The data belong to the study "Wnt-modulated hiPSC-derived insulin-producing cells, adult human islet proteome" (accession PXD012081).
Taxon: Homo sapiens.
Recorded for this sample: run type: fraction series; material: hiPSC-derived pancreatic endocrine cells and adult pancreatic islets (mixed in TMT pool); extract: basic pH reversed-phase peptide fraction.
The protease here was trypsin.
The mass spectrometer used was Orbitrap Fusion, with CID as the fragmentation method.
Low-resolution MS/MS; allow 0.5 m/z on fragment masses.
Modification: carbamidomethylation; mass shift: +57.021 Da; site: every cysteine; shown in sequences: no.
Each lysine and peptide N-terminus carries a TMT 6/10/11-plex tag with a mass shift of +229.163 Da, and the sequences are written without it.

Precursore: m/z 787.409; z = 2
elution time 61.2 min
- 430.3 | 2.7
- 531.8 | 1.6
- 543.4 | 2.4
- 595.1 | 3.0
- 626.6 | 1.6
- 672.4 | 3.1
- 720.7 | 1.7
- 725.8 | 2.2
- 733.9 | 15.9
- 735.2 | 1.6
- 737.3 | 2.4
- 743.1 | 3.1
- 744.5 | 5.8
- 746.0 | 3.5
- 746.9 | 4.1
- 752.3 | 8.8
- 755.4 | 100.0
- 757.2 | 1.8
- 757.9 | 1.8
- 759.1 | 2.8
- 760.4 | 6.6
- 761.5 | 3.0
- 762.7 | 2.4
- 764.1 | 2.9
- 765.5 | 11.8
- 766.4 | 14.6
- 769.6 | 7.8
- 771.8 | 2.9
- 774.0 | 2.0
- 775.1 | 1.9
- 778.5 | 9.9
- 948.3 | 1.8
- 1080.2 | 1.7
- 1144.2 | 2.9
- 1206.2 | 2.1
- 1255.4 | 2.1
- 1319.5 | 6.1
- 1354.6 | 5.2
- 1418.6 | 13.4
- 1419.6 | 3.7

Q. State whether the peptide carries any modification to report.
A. Reportable modification: yes; oxidation on M5.

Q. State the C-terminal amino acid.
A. Histidine, i.e. H.

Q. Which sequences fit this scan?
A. {"TIVEM[+15.9949]ENSGLVH": "very strong"}

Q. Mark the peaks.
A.
755.4: y7
543.4: b3
672.4: b4
1319.5: b10
1418.6: b11
737.3: y7-H2O
778.5: parent-H2O++
1419.6: b11 isotope

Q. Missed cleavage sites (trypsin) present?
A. The peptide contains none.

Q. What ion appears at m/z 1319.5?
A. Peak m/z 1319.5 -> b10: the first 10 residues (TIVEMENSGL), charge 1+.

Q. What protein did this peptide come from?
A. Cullin-3 (CUL3, Q13618), residues 275 to 286.

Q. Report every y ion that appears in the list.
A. y7.